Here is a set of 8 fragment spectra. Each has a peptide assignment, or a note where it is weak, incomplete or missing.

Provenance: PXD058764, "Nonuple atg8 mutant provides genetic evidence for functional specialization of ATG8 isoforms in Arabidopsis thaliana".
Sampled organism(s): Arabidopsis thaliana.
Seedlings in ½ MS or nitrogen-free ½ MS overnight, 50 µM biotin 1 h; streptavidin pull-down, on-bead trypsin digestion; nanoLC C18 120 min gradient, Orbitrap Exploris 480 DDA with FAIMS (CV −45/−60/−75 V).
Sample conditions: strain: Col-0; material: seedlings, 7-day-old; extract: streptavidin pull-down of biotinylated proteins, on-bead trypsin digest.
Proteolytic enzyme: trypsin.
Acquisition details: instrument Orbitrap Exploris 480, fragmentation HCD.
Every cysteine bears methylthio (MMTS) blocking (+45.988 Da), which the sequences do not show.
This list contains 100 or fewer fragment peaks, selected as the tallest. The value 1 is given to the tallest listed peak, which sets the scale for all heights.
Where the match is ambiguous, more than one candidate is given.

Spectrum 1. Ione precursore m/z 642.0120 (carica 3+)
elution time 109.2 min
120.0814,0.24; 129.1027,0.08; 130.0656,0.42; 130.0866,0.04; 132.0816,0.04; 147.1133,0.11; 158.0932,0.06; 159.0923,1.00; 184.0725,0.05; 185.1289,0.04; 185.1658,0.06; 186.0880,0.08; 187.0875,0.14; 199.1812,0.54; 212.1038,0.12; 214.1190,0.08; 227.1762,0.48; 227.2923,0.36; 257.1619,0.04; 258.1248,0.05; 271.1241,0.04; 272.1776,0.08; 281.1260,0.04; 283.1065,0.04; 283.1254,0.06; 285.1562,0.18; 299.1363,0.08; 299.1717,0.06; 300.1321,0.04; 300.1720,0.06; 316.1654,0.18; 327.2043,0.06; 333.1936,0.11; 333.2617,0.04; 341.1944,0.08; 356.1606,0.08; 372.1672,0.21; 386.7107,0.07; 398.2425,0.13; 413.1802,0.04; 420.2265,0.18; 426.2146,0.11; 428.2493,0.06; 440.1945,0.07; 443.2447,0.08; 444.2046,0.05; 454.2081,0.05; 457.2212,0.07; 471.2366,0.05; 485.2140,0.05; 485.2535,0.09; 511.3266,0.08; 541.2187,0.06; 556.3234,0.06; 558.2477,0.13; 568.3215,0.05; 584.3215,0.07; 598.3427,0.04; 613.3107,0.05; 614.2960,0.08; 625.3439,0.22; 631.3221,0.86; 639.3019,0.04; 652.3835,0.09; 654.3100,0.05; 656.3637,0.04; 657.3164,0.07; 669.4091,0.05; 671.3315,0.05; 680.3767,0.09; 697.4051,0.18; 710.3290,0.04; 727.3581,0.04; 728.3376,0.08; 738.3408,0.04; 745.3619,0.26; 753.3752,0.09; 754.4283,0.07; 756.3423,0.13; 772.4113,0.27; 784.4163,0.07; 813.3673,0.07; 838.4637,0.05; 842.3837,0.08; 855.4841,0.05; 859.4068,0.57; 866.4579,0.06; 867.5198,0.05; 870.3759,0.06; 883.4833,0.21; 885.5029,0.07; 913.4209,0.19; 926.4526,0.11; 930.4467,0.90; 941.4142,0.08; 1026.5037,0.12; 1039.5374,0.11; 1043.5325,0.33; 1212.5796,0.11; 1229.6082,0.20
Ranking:
* IPSDLDDLGLLFGGGLHGK - probable
Elemental formula: C87H138N22O27
Fragment ions: 120.0814 [Imm-F], 129.1027 [y1-H2O], 130.0866 [y1-NH3], 147.1133 [y1], 341.1944 [y3], 386.7107 [y8 2+], 568.3215 [y6], 625.3439 [y7], 738.3408 [b7-H2O], 756.3423 [b7], 772.4113 [y8], 885.5029 [y9], 926.4526 [b9], 1039.5374 [b10]

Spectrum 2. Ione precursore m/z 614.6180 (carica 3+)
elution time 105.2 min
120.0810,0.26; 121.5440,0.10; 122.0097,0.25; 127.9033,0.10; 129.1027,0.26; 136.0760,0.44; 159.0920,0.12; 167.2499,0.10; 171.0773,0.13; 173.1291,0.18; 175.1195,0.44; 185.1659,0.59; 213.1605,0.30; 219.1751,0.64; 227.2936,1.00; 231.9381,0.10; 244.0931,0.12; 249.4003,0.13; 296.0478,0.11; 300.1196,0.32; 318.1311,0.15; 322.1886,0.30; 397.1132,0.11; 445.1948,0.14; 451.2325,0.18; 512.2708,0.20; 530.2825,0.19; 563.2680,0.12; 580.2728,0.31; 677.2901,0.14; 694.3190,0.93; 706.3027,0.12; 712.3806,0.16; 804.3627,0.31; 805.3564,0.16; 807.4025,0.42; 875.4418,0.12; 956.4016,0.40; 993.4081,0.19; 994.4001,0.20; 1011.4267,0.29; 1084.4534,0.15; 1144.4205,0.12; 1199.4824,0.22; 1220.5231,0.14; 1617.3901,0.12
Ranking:
* IVTSEIDQCLNEEFR - secure
Elemental formula: C77H124N20O28S2
Fragment ions: 120.0810 [Imm-F], 175.1195 [y1], 185.1659 [a2], 213.1605 [b2], 244.0931 [internal DQ], 300.1196 [internal TSE-H2O], 318.1311 [internal TSE], 322.1886 [y2], 445.1948 [internal SEID], 451.2325 [y3], 512.2708 [b5-H2O], 530.2825 [b5], 580.2728 [y4], 677.2901 [y5-NH3], 694.3190 [y5], 807.4025 [y6], 956.4016 [y7], 1084.4534 [y8], 1199.4824 [y9]

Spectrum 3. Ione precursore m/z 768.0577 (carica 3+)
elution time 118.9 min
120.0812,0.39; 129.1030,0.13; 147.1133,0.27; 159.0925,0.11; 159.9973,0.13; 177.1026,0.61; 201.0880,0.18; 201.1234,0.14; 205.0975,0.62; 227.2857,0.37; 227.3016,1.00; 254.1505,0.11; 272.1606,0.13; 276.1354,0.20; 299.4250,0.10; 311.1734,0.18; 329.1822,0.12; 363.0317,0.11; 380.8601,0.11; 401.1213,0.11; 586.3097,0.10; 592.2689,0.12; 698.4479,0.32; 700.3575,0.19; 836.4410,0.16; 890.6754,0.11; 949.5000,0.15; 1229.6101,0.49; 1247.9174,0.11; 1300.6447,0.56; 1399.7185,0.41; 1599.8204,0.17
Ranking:
* GFAEGGIASIVAGCSTHPLDLIK - probable
Elemental formula: C101H164N26O31S2
Fragment ions: 120.0812 [Imm-F], 129.1030 [y1-H2O], 147.1133 [y1], 177.1026 [a2], 201.0880 [internal AE], 201.1234 [internal SI], 205.0975 [b2], 254.1505 [internal IAS-H2O], 272.1606 [internal IAS], 276.1354 [b3], 329.1822 [internal GIAS], 698.4479 [y6], 700.3575 [y13 2+], 949.5000 [y19 2+], 1229.6101 [y11], 1300.6447 [y12], 1399.7185 [y13], 1599.8204 [y15]

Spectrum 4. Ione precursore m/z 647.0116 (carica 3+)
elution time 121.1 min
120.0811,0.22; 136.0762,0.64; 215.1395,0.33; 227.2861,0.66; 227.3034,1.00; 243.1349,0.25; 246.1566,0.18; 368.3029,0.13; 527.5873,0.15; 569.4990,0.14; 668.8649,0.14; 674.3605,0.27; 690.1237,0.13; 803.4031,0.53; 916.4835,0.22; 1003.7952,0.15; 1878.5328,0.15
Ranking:
* ELLLVYEYLENNSLAR - probable
Elemental formula: C88H139N21O28
Fragment ions: 136.0762 [Imm-Y], 215.1395 [a2], 243.1349 [b2], 246.1566 [y2], 674.3605 [y6], 803.4031 [y7], 916.4835 [y8]

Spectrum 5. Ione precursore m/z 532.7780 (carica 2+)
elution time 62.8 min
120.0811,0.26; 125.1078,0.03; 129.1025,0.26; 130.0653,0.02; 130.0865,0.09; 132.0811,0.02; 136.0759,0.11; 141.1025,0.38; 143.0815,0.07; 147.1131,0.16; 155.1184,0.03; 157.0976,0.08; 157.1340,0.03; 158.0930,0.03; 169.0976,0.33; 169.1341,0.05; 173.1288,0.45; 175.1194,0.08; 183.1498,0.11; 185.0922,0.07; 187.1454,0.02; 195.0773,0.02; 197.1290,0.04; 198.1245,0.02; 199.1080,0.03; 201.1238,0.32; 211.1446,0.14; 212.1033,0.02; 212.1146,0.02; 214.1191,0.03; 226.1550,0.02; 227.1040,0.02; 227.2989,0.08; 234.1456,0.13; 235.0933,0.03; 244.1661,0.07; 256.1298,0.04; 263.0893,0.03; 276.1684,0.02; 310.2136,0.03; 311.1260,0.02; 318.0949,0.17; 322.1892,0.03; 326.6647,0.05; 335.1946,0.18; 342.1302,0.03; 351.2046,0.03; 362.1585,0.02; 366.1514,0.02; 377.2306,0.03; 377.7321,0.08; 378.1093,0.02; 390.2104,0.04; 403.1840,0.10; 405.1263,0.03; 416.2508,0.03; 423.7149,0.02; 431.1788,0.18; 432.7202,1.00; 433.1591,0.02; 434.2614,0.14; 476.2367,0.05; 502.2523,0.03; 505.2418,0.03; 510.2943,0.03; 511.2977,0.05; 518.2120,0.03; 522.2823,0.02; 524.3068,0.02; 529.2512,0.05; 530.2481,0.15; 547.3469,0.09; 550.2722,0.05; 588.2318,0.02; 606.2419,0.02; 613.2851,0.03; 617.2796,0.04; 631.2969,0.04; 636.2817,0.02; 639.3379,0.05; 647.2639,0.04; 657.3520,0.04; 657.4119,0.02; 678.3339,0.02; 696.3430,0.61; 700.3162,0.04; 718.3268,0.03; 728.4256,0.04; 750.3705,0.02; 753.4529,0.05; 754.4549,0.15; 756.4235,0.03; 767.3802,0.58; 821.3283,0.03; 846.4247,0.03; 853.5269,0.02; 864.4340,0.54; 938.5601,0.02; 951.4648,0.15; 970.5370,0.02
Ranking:
* ISPACIVTSK - secure
Elemental formula: C45H81N11O14S2
Fragment ions: 129.1025 [y1-H2O], 130.0865 [y1-NH3], 141.1025 [internal PA-CO], 147.1131 [y1], 157.0976 [internal SP-CO], 169.0976 [internal PA], 173.1288 [a2], 185.0922 [internal SP], 201.1238 [b2], 234.1456 [y2], 235.0933 [internal CI-CO], 256.1298 [internal SPA], 263.0893 [internal CI], 318.0949 [internal PAC], 335.1946 [y3], 351.2046 [b4-H2O], 362.1585 [internal CIV], 405.1263 [internal SPAC], 416.2508 [y4-H2O], 423.7149 [y8-H2O 2+], 431.1788 [internal PACI], 432.7202 [y8 2+], 434.2614 [y4], 476.2367 [y9 2+], 518.2120 [b5], 530.2481 [internal PACIV], 547.3469 [y5], 613.2851 [b6-H2O], 631.2969 [b6], 678.3339 [y6-H2O], 696.3430 [y6], 767.3802 [y7], 846.4247 [y8-H2O], 864.4340 [y8], 951.4648 [y9]

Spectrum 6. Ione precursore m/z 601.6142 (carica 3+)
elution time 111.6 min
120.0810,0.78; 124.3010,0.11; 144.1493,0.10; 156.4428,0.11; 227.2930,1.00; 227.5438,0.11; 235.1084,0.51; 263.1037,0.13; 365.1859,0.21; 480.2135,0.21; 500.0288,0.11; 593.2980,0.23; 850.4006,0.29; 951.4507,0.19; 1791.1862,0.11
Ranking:
* DFFNAGSLTEQLDSMK - probable
Elemental formula: C78H119N19O28S
Fragment ions: 120.0810 [Imm-F], 235.1084 [a2], 263.1037 [b2], 365.1859 [y3], 480.2135 [y4], 593.2980 [y5], 850.4006 [y7], 951.4507 [y8]

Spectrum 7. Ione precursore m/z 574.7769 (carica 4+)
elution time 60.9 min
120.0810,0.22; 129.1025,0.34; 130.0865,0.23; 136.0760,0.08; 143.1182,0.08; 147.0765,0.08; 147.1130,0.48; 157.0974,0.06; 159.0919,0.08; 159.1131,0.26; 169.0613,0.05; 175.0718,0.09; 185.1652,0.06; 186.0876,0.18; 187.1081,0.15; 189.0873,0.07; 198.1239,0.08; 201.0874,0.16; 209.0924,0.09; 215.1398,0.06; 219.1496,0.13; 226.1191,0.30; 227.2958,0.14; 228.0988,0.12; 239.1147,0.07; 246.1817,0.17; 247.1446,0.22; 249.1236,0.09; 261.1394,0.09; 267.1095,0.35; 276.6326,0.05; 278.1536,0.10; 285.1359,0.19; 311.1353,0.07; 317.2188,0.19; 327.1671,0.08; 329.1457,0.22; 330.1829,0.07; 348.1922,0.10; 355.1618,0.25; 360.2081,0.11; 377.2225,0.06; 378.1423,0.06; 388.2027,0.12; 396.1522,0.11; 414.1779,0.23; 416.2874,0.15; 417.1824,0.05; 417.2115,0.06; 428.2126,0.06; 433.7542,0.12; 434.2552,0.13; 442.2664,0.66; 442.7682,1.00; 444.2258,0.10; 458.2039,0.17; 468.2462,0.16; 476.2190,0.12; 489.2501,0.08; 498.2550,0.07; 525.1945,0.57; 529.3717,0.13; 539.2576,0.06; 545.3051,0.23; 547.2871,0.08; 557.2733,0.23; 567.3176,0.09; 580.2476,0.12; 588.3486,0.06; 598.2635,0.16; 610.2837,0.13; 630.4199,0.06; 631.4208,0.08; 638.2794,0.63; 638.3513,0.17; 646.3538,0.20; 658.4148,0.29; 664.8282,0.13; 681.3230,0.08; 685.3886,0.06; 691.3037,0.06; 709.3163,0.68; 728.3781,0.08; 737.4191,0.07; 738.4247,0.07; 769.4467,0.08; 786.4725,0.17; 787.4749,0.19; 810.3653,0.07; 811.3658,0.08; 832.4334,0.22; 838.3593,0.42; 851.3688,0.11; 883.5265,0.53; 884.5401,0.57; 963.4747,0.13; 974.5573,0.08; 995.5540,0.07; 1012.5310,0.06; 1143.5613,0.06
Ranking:
* FHEPSPSSVGQMQGVDHVVMK - probable
Elemental formula: C99H154N28O31S2
Fragment ions: 120.0810 [Imm-F], 129.1025 [y1-H2O], 130.0865 [y1-NH3], 147.1130 [y1], 278.1536 [y2], 285.1359 [b2], 377.2225 [y3], 414.1779 [b3], 498.2550 [y9-NH3 2+], 580.2476 [b5-H2O], 598.2635 [b5], 664.8282 [y12 2+], 728.3781 [y6], 851.3688 [b8-H2O], 1012.5310 [y9], 1143.5613 [y10]

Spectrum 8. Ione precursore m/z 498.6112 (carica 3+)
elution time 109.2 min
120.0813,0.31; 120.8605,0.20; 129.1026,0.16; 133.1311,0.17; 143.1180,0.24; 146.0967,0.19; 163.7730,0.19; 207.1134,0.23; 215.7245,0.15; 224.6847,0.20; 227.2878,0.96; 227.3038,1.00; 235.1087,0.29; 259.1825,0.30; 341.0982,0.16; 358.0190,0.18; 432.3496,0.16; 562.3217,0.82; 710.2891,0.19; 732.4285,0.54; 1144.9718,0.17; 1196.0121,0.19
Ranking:
* SFLSEVVGIGSASIK - uncertain
Fragment ions: 120.0813 [Imm-F], 129.1026 [y1-H2O], 207.1134 [a2], 235.1087 [b2], 562.3217 [y6], 732.4285 [y8]